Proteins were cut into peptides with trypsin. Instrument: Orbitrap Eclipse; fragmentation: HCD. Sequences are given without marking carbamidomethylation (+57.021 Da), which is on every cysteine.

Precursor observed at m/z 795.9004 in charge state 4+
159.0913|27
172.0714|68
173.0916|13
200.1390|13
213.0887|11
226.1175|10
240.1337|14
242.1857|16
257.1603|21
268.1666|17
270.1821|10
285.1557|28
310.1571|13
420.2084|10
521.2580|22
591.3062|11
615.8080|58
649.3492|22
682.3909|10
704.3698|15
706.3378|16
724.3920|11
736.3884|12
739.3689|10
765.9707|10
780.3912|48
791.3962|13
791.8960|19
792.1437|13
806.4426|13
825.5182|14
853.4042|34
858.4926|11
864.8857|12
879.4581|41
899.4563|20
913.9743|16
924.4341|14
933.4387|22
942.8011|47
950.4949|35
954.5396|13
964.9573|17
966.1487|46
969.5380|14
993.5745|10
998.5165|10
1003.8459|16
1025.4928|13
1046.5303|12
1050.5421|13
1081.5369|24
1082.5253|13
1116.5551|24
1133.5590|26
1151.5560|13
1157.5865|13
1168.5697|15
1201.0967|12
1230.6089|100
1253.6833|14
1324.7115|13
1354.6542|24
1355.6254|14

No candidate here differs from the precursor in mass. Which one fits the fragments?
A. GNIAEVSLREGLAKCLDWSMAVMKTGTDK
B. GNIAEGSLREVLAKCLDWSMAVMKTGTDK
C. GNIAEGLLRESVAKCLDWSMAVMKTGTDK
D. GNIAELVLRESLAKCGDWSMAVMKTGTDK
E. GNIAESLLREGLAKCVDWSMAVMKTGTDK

E fits best.

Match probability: 99%
Peak annotations: 159.09 is immonium W | 172.07 is b2 | 173.09 is y3-H2O²⁺ | 200.14 is int. AK | 257.16 is a3 | 285.16 is b3 | 420.21 is y4 | 521.26 is y5 | 649.35 is y6 | 780.39 is y7 | 791.40 is precursor-H2O⁴⁺ | 864.89 is y15²⁺ | 879.46 is y8 | 899.46 is y24³⁺ | 913.97 is b17²⁺ | 950.49 is y9 | 954.54 is b9 | 966.15 is y26³⁺ | 1003.85 is y27³⁺ | 1081.54 is y10 | 1151.56 is b21²⁺ | 1168.57 is y11 | 1201.10 is b22²⁺ | 1253.68 is b12 | 1324.71 is b13 | 1354.65 is y12
Probable co-eluting peptide: WLTATELENVPSLNDITWER/3 at m/z 796.40, with 704.37 is y5 | 933.44 is y7 | 1046.53 is y8 | 1133.56 is y9 | 1157.59 is b10 | 1230.61 is y10